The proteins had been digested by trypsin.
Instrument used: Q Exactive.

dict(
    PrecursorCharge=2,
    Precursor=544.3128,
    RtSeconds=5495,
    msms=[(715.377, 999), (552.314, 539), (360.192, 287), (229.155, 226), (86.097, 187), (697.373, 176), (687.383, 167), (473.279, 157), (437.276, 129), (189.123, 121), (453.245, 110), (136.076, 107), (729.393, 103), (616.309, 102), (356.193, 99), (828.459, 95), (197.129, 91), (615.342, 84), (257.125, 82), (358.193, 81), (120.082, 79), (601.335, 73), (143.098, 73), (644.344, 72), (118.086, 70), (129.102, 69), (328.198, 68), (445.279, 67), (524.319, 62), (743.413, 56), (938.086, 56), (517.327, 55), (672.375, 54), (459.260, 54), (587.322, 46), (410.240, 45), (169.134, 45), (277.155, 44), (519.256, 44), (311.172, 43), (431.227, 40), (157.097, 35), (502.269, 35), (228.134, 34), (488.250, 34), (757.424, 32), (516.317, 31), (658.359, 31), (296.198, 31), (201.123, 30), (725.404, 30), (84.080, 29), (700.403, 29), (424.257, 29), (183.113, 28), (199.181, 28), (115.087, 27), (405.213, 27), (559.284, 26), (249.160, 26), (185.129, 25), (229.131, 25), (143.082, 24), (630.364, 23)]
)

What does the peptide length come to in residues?
12 residues long.

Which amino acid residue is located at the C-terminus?
Valine (V)

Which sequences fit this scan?
VGAGAPVYLAAV (confidence 99%)

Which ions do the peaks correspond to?
715.377 is b8 | 552.314 is b7 | 360.192 is internal-PVY | 86.097 is imm L/I | 697.373 is b8-H2O | 687.383 is a8 | 473.279 is internal-PVYL | 189.123 is y2 | 453.245 is b6 | 136.076 is imm Y | 356.193 is b5 | 828.459 is b9 | 197.129 is internal-PV | 257.125 is internal-GAGA | 118.086 is y1 | 129.102 is a2 | 328.198 is a5 | 524.319 is a7 | 169.134 is internal-PV-CO | 277.155 is internal-YL | 431.227 is internal-APVY | 157.097 is b2 | 228.134 is b3 | 115.087 is internal-AA-CO | 249.160 is internal-YL-CO | 185.129 is internal-LA | 143.082 is internal-AA

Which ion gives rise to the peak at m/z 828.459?
m/z 828.459 is identified as b9, representing the first 9 residues (VGAGAPVYL), charge 1+.